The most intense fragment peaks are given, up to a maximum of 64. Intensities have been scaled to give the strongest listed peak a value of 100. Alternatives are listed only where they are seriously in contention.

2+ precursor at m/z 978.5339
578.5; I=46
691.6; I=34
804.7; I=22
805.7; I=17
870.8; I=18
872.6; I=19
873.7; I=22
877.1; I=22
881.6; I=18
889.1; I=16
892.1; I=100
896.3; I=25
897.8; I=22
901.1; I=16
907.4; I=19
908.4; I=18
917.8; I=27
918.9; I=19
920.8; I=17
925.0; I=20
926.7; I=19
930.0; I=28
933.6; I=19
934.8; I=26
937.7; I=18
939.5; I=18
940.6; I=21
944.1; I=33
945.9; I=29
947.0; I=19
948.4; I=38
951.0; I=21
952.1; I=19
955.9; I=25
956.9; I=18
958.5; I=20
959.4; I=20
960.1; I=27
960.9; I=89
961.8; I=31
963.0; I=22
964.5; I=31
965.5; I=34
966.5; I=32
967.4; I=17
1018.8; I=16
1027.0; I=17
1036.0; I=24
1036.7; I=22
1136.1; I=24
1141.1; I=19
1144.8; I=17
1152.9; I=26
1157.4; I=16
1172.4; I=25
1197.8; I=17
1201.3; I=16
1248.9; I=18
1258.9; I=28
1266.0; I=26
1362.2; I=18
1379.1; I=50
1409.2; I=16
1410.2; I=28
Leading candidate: IDGVEALNNILLIGMTNR
Reliability: very likely
Mass error: +1.1 ppm | Matched intensity: 19% | Bond coverage: 7 of 17
Fragment annotation:
578.5; I=46 y5
691.6; I=34 y6
804.7; I=22 y7
805.7; I=17 ?
870.8; I=18 ?
872.6; I=19 ?
873.7; I=22 ?
877.1; I=22 ?
881.6; I=18 ?
889.1; I=16 ?
892.1; I=100 ?
896.3; I=25 ?
897.8; I=22 ?
901.1; I=16 ?
907.4; I=19 ?
908.4; I=18 ?
917.8; I=27 y8
918.9; I=19 y8 iso1
920.8; I=17 ?
925.0; I=20 ?
926.7; I=19 b9
930.0; I=28 ?
933.6; I=19 ?
934.8; I=26 ?
937.7; I=18 ?
939.5; I=18 ?
940.6; I=21 ?
944.1; I=33 ?
945.9; I=29 ?
947.0; I=19 ?
948.4; I=38 ?
951.0; I=21 ?
952.1; I=19 ?
955.9; I=25 ?
956.9; I=18 ?
958.5; I=20 ?
959.4; I=20 ?
960.1; I=27 ?
960.9; I=89 ?
961.8; I=31 ?
963.0; I=22 ?
964.5; I=31 ?
965.5; I=34 ?
966.5; I=32 ?
967.4; I=17 ?
1018.8; I=16 ?
1027.0; I=17 ?
1036.0; I=24 ?
1036.7; I=22 ?
1136.1; I=24 ?
1141.1; I=19 ?
1144.8; I=17 y10
1152.9; I=26 b11
1157.4; I=16 ?
1172.4; I=25 ?
1197.8; I=17 ?
1201.3; I=16 ?
1248.9; I=18 ?
1258.9; I=28 y11
1266.0; I=26 b12
1362.2; I=18 ?
1379.1; I=50 b13
1409.2; I=16 ?
1410.2; I=28 ?

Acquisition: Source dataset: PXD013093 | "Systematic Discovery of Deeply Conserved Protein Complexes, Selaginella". Organism(s): Selaginella moellendorffii. Co-fractionation mass spectrometry of a native protein extract from the spike moss Selaginella moellendorffii to discover conserved protein complexes. One extract from green tissue was separated by size exclusion chromatography and by a triple-column ion exchange series, and each fraction was analysed by LC-MS/MS. Recorded for this sample: run type: fraction series; material: green tissue; extract: native protein extract, size exclusion chromatography; fraction: SEC fraction 20. Digest: trypsin. The experiment used Orbitrap Fusion Lumos as its mass spectrometer. Expect fragment mass errors of up to 0.5 m/z.